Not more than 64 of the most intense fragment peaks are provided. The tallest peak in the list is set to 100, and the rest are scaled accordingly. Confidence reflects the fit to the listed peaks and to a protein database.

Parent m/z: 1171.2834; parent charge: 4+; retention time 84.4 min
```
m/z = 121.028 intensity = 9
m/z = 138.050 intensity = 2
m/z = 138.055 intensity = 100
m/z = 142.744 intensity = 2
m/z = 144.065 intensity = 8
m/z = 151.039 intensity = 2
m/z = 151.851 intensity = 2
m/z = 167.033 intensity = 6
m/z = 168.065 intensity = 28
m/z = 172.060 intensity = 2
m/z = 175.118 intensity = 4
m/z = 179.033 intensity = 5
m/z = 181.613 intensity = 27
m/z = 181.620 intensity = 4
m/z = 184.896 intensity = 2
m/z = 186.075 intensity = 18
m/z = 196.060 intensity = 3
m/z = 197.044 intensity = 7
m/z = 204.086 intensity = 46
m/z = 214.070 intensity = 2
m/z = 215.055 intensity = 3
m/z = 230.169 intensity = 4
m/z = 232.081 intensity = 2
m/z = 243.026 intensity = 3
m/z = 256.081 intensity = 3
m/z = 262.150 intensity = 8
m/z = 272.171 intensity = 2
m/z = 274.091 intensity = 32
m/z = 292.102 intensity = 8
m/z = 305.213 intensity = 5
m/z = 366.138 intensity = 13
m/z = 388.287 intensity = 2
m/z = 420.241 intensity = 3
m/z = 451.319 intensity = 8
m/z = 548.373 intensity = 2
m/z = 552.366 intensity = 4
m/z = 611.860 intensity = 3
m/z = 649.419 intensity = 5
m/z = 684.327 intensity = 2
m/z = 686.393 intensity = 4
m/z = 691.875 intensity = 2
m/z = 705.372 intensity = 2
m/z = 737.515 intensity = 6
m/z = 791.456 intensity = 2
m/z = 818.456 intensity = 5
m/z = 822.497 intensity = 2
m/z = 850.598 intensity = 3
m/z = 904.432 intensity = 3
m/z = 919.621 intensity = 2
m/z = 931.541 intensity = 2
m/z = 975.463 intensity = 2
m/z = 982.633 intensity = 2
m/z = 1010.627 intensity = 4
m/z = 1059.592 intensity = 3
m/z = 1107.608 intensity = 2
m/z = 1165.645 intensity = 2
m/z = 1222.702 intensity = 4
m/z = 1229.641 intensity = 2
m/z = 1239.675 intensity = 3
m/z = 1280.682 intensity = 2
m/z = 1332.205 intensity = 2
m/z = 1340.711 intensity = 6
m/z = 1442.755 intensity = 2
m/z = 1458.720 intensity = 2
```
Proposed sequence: unidentified
Measured neutral mass: 4681.104 Da

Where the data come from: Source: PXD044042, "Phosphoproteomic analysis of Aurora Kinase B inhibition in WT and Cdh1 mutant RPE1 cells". The analysed material came from Homo sapiens. Recorded for this sample: strain: RPE1; material: cells; tmt mix: wild type and Cdh1 mutant, barasertib and untreated. For digestion, trypsin was used. Fragmentation by HCD; spectra measured on Orbitrap Eclipse.